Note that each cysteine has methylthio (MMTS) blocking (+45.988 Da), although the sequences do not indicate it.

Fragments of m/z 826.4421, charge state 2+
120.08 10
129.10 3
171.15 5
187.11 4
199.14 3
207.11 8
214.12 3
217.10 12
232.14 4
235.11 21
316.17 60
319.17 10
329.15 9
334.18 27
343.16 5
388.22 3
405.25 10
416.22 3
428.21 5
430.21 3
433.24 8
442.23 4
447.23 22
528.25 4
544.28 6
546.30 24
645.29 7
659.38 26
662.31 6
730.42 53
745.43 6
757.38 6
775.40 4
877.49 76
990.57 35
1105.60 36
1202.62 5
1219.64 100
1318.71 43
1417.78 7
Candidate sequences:
#1 FSVVNDLFALVQSGR | secure
PTMs: none | Calculated mass: 1650.8730 Da | Intensity explained: 96% | Bond coverage: 12 of 14 | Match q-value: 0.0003 | Protein: Puromycin-sensitive aminopeptidase (HPBE_LOCUS21471, A0A183GG91) | Location: 410-424 | Protein's organism: Heligmosomoides polygyrus | Neutral mass: 1650.870 Da
Peak labels:
120.08 imm F
171.15 int. VV-CO
187.11 int. SV
199.14 int. VV
207.11 a2
214.12 int. VN
217.10 b2-H2O
232.14 y2
235.11 b2
316.17 b3-H2O
319.17 y3
329.15 int. VND
334.18 b3
343.16 int. NDL
405.25 a4
428.21 int. VVND
430.21 y4-NH3
433.24 b4
442.23 int. VNDL
447.23 y4
546.30 y5
645.29 b6-NH3
659.38 y6
662.31 b6
730.42 y7
757.38 b7-H2O
775.40 b7
877.49 y8
990.57 y9
1105.60 y10
1202.62 y11-NH3
1219.64 y11
1318.71 y12
1417.78 y13

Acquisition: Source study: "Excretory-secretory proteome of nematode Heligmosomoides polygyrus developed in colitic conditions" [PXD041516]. The sample was taken from Heligmosomoides polygyrus bakeri. Protease: trypsin. Mass spectrometer used: LTQ Orbitrap Elite.